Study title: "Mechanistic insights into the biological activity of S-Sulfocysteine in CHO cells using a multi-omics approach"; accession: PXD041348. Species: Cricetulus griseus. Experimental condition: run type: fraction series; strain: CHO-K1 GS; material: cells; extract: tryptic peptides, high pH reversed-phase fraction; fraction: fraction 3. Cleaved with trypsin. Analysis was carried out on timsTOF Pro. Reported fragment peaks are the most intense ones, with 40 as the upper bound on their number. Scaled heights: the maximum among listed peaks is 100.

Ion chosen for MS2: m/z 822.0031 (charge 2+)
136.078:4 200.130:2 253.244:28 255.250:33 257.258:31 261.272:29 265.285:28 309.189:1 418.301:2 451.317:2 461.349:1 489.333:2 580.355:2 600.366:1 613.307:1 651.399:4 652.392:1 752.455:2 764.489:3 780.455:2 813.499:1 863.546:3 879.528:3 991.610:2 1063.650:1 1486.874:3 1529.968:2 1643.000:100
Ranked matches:
* (tmtpro)-LAYQVLAEK(tmtpro) | fairly high, 90%
Modifications: a TMTpro tag on the N-terminus and a TMTpro tag on K9; Elemental formula: C64[13C]14H129N13[15N]4O20; Error: -2.1 ppm; Matched intensity: 46%; Neutral mass: 1641.992 Da
Peaks accounted for: Y immonium = 136.08; b1 = 418.30; y1 = 451.32; a2 = 461.35; b2 = 489.33; y2 = 580.36; y3 = 651.40; b3 = 652.39; y4 = 764.49; b4 = 780.46; p-NH3(2+) = 813.50; y5 = 863.55; b5 = 879.53; y6 = 991.61; b7 = 1063.65; p = 1643.00